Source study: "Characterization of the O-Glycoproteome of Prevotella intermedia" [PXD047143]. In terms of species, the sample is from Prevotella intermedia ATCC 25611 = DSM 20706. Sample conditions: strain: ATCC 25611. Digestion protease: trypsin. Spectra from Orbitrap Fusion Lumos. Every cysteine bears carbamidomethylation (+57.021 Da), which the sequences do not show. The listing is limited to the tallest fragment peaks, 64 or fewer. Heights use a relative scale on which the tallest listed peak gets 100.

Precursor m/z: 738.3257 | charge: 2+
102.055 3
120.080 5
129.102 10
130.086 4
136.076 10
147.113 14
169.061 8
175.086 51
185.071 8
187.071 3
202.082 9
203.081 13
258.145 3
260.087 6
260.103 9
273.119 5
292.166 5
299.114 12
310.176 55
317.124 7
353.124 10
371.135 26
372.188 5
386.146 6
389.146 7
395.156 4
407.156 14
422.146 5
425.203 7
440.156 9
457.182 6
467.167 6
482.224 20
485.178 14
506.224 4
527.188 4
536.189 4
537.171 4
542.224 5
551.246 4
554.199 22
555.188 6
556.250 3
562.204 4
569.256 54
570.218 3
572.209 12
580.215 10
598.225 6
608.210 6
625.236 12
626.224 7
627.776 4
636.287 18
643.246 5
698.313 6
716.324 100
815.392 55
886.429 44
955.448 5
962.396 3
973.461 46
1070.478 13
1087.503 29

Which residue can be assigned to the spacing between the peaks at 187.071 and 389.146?
The spacing of 202.075 matches tryptophan (W) with oxidation, whose residue mass is 202.074.

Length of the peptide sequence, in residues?
A total of 13 residues.

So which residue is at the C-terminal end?
Lysine, written K.

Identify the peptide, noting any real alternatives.
EGW[+15.9949]NSAVFSGDYK
Probability correct: 0.90

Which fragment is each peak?
* 147.113 = y1
* 310.176 = y2
* 425.203 = y3
* 482.224 = y4
* 569.256 = y5
* 716.324 = y6
* 815.392 = y7
* 886.429 = y8
* 973.461 = y9
* 1087.503 = y10
* 187.071 = b2
* 389.146 = b3
* 129.102 = y1-H2O
* 130.086 = y1-NH3
* 292.166 = y2-H2O
* 551.246 = y5-H2O
* 698.313 = y6-H2O
* 955.448 = y9-H2O
* 1070.478 = y10-NH3
* 636.287 = y11-H2O²⁺
* 169.061 = b2-H2O
* 371.135 = b3-H2O
* 485.178 = b4-H2O
* 572.209 = b5-H2O
* 643.246 = b6-H2O
* 102.055 = a1
* 202.082 = NS internal
* 258.145 = SAV internal
* 260.087 = SGD internal
* 260.103 = GW[+15.9949] internal
* 273.119 = NSA internal
* 317.124 = W[+15.9949]N internal
* 372.188 = NSAV internal
* 407.156 = FSGD internal
* 120.080 = imm F
* 136.076 = imm Y